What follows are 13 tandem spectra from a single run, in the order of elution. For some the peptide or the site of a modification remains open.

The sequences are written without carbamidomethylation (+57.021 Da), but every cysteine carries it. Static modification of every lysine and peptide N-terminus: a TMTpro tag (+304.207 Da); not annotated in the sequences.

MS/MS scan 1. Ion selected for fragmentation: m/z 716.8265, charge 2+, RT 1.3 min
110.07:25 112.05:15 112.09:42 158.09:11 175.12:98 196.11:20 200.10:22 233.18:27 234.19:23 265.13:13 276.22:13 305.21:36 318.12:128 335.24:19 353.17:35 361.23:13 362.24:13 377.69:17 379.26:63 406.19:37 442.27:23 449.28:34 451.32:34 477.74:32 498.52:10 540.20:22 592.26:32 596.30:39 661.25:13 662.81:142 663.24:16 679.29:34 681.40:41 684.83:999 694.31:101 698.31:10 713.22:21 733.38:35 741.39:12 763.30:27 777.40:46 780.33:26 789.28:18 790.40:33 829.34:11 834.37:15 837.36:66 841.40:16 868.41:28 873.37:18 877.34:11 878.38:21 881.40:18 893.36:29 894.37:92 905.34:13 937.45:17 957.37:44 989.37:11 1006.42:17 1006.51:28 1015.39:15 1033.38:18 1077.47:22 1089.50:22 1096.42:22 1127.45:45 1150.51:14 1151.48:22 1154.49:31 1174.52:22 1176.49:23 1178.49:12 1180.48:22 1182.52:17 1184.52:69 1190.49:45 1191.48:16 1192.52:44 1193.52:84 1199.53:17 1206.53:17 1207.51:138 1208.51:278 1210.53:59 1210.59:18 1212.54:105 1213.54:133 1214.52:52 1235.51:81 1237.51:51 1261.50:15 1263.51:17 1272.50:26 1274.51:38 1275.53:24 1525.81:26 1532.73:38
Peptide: GSM[+15.9949]GTSGEACR, probable, 90%
Matched peaks:
immonium R-NH3 112.09
y1-NH3 158.09
y1 175.12
cleaved tag 305.21
y2-NH3 318.12
b1 362.24
y3 406.19
b2 449.28
y5 592.26
b3 596.30
y6 679.29
y7-NH3 763.30
y7 780.33
y8 837.36
b6 841.40

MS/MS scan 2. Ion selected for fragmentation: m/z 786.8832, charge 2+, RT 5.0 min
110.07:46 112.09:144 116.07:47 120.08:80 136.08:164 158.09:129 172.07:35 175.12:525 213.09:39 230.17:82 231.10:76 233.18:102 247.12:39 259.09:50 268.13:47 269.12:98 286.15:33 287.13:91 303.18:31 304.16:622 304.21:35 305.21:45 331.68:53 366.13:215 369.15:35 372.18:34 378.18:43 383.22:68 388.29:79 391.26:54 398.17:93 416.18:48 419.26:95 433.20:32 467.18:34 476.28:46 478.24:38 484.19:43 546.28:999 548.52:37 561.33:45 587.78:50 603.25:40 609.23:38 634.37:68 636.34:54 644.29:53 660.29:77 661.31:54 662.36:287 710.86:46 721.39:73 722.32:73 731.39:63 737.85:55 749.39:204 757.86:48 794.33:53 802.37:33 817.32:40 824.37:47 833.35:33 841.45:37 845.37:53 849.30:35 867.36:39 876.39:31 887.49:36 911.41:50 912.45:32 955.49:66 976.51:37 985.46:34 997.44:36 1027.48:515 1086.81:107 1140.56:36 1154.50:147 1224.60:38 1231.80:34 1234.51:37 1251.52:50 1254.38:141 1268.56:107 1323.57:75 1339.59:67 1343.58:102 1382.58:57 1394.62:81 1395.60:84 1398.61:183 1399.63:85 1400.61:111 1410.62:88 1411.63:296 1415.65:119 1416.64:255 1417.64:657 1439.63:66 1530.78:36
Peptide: NGWSYDIEER, confident, 99%
Matched peaks:
immonium R-NH3 112.09
immonium Y 136.08
y1-NH3 158.09
y1 175.12
internal-EE 259.09
y2-H2O 286.15
y2-NH3 287.13
y2 304.16
cleaved tag 305.21
internal-SYD 366.13
a1 391.26
y3-NH3 416.18
b1 419.26
y3 433.20
b2 476.28
y4 546.28
a3 634.37
y5-NH3 644.29
y5 661.31
b3 662.36
a4 721.39
b4-H2O 731.39
b4 749.39
y6 824.37
y7 911.41
b5 912.45
b6 1027.48
b7 1140.56
y9 1154.50

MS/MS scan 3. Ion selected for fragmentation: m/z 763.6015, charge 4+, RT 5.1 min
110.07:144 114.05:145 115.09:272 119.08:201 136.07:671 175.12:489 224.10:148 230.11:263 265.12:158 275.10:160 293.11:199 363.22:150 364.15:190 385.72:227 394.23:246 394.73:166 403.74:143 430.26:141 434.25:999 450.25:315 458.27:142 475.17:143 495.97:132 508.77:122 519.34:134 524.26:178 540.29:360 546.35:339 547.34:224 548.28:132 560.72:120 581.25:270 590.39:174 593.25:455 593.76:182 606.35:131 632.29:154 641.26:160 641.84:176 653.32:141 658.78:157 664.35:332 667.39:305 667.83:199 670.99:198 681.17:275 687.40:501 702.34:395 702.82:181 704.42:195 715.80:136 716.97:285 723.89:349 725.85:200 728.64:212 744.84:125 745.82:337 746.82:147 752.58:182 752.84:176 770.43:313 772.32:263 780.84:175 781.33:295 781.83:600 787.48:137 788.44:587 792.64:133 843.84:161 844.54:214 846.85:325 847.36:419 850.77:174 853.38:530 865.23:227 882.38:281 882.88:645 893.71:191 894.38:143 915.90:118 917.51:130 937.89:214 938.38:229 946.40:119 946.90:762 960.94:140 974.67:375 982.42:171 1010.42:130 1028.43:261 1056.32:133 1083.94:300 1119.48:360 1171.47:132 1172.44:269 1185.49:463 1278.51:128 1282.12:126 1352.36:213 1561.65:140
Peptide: EIRTQYEAM[+15.9949]ASSNMHEAEEWYR, possible, 60%; or EIRTQYEAMASSNM[+15.9949]HEAEEWYR, unlikely, 30%
Matched peaks for the leading candidate:
immonium H 110.07
immonium Y 136.07
y1 175.12
b4-NH3^2 394.23
b1 434.25
b5-NH3^2 458.27
a2 519.34
y3 524.26
b2 547.34
y6 853.38
y7 982.42
y8 1119.48

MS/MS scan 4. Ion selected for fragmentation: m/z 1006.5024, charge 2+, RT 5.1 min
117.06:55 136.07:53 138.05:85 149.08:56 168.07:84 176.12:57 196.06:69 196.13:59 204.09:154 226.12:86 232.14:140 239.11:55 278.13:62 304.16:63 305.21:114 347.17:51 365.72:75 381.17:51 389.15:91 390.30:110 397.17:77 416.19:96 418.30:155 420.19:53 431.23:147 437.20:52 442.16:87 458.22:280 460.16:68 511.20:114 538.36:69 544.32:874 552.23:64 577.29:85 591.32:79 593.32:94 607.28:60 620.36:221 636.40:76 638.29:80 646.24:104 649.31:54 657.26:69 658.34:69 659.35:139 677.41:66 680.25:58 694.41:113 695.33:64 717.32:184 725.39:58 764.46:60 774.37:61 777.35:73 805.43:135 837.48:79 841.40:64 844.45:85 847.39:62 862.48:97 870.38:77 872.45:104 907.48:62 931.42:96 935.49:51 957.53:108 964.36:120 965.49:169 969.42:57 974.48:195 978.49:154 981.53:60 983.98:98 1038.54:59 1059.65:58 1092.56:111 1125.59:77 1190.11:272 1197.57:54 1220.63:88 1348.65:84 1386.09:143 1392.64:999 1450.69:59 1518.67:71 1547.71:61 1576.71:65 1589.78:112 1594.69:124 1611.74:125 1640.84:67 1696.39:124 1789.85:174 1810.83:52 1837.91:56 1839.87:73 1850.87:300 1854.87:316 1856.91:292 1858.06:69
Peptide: LSDGQGFTQDDIQAGR, confident, 99%
Matched peaks:
y2 232.14
cleaved tag 305.21
a1 390.30
b1 418.30
y4 431.23
internal-TQDD 460.16
y5 544.32
b3 620.36
y6 659.35
y7 774.37
b5 805.43
b6-H2O 844.45
b8-H2O 1092.56
b9-H2O 1220.63
y13 1392.64
b11-H2O 1450.69
y15-H2O 1576.71
y15 1594.69
b15 1837.91

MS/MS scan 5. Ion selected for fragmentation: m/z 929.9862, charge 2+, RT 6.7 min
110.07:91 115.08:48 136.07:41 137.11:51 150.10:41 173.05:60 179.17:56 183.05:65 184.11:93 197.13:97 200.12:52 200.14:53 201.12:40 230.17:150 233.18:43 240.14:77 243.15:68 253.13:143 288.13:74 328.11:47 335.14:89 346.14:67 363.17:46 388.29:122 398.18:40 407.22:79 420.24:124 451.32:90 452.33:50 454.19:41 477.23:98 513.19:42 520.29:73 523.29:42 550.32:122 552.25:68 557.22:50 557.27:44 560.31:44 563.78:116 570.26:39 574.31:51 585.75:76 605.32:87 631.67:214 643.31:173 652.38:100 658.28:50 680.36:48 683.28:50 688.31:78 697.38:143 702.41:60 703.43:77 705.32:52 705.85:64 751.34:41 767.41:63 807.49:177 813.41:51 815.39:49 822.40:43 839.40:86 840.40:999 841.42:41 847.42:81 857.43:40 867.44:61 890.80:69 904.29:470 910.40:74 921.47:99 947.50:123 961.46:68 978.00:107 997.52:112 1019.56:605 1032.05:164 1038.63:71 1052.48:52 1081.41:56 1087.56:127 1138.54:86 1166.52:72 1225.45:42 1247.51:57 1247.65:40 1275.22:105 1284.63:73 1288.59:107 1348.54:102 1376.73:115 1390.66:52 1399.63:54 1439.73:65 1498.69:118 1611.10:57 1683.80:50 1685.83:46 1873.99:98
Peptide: DGTFDPDNLEK, probable, 95%
Matched peaks:
internal-DPD 328.11
b1 420.24
y1 451.32
a3 550.32
y4 807.49
b5-H2O 822.40
b5 840.40
precursor-NH3^2 921.47
y6 1019.56
b7 1052.48
b8 1166.52
b10-H2O 1390.66
y10 1439.73

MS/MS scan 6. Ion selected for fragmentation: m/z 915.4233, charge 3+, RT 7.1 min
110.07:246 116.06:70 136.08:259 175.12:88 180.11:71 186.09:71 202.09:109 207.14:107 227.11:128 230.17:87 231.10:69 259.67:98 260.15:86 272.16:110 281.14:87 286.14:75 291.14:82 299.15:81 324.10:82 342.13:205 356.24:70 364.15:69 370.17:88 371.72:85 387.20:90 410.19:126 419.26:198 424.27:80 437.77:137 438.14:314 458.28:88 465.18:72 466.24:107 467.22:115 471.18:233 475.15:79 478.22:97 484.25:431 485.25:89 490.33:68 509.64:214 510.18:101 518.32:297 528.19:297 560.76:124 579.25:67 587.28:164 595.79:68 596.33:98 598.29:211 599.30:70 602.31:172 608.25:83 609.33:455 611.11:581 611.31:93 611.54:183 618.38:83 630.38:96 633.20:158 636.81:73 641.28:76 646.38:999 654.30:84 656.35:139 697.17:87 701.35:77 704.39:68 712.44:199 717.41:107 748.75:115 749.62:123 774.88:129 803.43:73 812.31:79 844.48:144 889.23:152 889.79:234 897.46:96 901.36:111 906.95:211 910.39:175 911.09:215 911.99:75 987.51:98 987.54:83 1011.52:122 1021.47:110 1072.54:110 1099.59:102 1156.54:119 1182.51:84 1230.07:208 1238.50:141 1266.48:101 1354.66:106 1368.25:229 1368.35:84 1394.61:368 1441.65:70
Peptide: NVQPEDEGIYNCYIM[+15.9949]NPPDR, probable, 90%
Matched peaks:
immonium Y 136.08
y1 175.12
internal-PED 342.13
y3-NH3 370.17
y3 387.20
b1 419.26
internal-YNC 438.14
y4-H2O 466.24
y4-NH3 467.22
y4 484.25
a2 490.33
b2 518.32
internal-PEDEG 528.19
y5 598.29
a3 618.38
b3 646.38
b6 987.51
y8 1021.47
b8-NH3 1156.54
y11-CH4SO 1394.61

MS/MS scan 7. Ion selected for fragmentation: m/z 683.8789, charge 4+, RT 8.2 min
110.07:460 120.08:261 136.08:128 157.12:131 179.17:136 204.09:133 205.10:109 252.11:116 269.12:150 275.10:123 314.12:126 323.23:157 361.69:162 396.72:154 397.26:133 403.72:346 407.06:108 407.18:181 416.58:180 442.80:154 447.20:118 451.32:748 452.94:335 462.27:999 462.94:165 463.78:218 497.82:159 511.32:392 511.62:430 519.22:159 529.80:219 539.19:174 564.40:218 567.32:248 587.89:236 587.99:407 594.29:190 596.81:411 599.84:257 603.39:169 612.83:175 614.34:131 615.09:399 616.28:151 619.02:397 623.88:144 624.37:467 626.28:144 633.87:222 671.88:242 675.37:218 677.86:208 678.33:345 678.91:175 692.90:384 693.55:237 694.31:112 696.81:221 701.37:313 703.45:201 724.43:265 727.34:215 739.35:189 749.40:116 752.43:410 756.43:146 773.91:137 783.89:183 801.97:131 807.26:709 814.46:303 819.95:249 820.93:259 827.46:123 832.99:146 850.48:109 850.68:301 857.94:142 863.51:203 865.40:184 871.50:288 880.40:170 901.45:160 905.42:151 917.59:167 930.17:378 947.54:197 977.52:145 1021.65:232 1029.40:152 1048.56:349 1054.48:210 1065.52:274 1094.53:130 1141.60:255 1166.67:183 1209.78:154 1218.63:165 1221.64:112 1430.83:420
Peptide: KFHPEHFVCAFCLK, confident, 99%
Matched peaks:
immonium H 110.07
immonium F 120.08
internal-FVC 407.18
b5^3 416.58
b2^2 442.80
y1 451.32
b6^3 462.27
b3^2 511.32
y2 564.40
b5^2 624.37
b6^2 692.90
y3 724.43
y4 871.50
b3 1021.65
b13^2 1141.60

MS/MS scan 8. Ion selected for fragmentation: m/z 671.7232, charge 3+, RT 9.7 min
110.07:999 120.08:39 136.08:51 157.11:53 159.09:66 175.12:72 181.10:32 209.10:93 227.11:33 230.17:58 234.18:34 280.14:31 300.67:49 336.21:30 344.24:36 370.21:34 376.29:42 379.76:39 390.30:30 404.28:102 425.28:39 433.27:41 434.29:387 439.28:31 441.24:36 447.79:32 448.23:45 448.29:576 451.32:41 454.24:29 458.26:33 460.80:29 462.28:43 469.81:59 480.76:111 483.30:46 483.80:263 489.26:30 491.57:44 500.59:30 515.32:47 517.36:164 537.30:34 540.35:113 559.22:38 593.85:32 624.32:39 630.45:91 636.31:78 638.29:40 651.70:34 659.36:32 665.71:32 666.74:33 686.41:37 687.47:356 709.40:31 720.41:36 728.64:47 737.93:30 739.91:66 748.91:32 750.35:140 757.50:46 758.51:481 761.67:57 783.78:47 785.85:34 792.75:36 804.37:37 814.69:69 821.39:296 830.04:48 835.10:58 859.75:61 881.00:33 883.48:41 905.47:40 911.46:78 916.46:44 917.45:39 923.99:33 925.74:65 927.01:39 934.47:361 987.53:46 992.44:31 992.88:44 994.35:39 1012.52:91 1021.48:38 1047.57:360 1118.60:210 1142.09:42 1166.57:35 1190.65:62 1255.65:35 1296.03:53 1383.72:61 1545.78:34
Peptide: VLLGAHALLANGSVMSR, confident, 99%
Matched peaks:
immonium H 110.07
y1-H2O 157.11
y1 175.12
internal-AH 209.10
internal-AHA 280.14
a1 376.29
b1 404.28
b6-H2O^2 439.28
b6^2 448.29
b7^2 483.80
b2 517.36
b8^2 540.35
b3 630.45
y6 636.31
precursor-H2O^3 665.71
b4 687.47
y15^2 748.91
y7 750.35
b5 758.51
y8-NH3 804.37
y8 821.39
y9-H2O 916.46
y9-NH3 917.45
y9 934.47
y10 1047.57
y11 1118.60
y12 1255.65
y14 1383.72

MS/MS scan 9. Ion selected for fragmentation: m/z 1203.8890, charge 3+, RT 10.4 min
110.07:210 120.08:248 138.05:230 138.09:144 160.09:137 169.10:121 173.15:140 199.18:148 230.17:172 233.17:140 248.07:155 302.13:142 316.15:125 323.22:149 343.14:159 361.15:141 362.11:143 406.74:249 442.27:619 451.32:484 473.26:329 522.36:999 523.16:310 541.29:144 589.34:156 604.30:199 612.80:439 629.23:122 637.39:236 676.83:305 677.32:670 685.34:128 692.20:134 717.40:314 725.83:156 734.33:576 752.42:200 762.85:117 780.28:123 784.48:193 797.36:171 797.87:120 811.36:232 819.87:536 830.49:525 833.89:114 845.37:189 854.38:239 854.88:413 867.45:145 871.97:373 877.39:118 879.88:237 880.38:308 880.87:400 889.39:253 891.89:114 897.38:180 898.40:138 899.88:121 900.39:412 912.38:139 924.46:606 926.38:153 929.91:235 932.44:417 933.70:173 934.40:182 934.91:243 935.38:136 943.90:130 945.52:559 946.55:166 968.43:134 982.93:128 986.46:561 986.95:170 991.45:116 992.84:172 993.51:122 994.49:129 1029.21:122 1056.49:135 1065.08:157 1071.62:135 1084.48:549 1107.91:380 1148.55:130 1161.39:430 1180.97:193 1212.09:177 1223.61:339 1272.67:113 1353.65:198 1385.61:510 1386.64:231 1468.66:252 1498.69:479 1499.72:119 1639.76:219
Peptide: HFQIDYDEDGNCSLIISDVCGDDDAK, confident, 99%
Matched peaks:
immonium H 110.07
immonium F 120.08
internal-CS 248.07
internal-SDV 302.13
internal-ISD 316.15
internal-CSL-H2O 343.14
internal-CSL 361.15
internal-NCS 362.11
b4-H2O^2 406.74
b1 442.27
y1 451.32
b5^2 473.26
y2 522.36
internal-DYDE 523.16
b2 589.34
y3 637.39
b8^2 676.83
b3 717.40
b9-NH3^2 725.83
b9^2 734.33
y4 752.42
b10^2 762.85
y12-NH3^2 797.87
b11-NH3^2 811.36
b11^2 819.87
b4 830.49
y5 867.45
b12^2 899.88
y6 924.46
b13-H2O^2 934.40
b13-NH3^2 934.91
b5 945.52
y15^2 986.46
b14-NH3^2 991.45
b15^2 1056.49
y7 1084.48
b7 1223.61
y10 1385.61
y11 1498.69

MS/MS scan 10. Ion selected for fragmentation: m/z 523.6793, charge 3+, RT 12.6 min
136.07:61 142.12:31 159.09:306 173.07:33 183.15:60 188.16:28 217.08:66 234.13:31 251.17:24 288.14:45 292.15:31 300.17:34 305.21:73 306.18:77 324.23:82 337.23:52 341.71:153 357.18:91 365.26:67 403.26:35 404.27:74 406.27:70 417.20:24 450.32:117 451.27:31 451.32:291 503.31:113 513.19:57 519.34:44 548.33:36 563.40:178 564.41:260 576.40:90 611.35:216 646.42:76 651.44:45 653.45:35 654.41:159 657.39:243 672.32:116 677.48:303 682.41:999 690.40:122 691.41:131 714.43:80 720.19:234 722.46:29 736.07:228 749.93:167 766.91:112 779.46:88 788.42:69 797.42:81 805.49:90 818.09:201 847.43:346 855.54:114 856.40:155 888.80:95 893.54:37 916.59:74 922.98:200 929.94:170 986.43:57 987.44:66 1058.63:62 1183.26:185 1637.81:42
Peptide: TLYPLLIK, confident, 99%
Matched peaks:
immonium Y 136.07
cleaved tag 305.21
internal-PLL 324.23
b1 406.27
y1 451.32
b2 519.34
y2 564.41
a3 654.41
y3 677.48
b3 682.41
b4 779.46

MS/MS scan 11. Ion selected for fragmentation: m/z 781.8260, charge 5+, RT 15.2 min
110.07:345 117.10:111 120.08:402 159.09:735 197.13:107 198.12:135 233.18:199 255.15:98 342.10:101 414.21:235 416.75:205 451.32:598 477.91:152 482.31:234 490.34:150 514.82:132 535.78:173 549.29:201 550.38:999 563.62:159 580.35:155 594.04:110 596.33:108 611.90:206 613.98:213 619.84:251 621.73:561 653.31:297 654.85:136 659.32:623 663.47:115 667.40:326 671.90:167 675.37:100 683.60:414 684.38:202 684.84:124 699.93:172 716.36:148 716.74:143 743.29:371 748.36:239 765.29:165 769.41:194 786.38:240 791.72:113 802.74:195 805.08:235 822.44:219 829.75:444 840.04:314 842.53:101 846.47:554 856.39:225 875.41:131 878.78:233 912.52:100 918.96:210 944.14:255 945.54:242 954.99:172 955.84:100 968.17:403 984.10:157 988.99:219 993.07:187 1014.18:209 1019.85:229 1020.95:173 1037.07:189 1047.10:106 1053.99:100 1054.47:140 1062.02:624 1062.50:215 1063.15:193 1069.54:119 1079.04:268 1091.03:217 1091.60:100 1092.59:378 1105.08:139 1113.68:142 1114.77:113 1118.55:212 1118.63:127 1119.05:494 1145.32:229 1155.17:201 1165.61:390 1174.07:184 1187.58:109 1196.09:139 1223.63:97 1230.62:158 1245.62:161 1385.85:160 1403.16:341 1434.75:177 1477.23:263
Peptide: CPHQLEPHQIQGMDFIHIFPVVQWLVK, probable, 90%
Matched peaks:
immonium H 110.07
immonium F 120.08
immonium W 159.09
b4^2 414.21
y1 451.32
b9^3 477.91
y2 550.38
b14^3 659.32
y3 663.47
b9^2 716.36
b17^3 791.72
b15^2 1062.02
b6 1069.54
b16^2 1118.55
b16^2 13C 1119.05

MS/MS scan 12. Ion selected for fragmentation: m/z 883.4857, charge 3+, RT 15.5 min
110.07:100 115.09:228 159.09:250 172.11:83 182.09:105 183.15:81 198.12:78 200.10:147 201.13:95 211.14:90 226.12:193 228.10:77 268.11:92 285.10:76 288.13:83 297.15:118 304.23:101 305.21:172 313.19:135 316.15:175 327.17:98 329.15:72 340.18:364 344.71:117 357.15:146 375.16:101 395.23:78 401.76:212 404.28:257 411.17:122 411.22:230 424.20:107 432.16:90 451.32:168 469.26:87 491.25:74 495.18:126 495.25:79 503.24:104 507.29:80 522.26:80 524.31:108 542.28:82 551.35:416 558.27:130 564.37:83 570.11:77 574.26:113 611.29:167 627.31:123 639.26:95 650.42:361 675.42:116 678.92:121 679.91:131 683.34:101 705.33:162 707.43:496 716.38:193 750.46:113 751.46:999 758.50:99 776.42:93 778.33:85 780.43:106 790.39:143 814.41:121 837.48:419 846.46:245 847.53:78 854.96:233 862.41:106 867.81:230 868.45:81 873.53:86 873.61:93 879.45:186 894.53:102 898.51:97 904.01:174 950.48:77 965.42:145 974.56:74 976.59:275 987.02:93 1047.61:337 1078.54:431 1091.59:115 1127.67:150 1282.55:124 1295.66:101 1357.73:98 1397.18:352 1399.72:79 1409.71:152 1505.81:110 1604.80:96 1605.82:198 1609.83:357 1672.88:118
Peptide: VFVTPQAPLEAIQAYLAGHYR, confident, 99%
Matched peaks:
immonium H 110.07
internal-PQA 297.15
cleaved tag 305.21
internal-AIQ 313.19
internal-TPQ 327.17
internal-PLE 340.18
b1 404.28
internal-APLE 411.22
internal-PQAPL 507.29
b2 551.35
b3 650.42
y6 716.38
b4 751.46
y7-NH3 862.41
y7 879.45
y8 950.48
b6 976.59
b7 1047.61
y9 1078.54
y15 1672.88

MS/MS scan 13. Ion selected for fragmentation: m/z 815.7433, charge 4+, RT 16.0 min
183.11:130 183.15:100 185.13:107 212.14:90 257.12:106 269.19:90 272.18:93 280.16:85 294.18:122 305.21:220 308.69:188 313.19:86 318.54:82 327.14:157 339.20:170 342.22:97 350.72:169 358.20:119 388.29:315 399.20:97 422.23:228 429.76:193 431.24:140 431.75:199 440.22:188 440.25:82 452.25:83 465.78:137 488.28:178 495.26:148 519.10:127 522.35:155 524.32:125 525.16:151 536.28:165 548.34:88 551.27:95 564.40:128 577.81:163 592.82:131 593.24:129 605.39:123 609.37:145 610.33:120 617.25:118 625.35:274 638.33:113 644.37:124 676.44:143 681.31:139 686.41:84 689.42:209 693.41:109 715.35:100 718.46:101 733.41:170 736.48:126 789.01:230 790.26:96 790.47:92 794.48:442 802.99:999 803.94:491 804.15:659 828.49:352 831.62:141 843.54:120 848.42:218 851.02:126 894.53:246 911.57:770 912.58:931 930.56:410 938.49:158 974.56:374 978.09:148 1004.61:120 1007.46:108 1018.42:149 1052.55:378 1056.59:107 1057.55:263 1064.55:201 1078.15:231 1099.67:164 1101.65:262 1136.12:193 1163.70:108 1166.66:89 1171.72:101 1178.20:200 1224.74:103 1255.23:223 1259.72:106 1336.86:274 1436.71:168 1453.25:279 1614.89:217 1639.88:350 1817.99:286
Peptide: GDVIQIIEKPPVGTWLGLLNGK, possible, 60%
Matched peaks:
cleaved tag 305.21
a3 548.34
b4 689.42
b9-NH3^2 794.48
b9^2 802.99
y13^2 828.49
b6 930.56
b13^2 978.09
b16^2 1178.20

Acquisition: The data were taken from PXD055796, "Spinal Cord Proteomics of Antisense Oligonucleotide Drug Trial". Source species: Homo sapiens. The sample: run type: fraction series; material: spinal cord tissue; extract: high-pH reversed-phase peptide fraction; fraction: 49. Protease used: trypsin. Spectra were recorded on Orbitrap Astral using HCD fragmentation.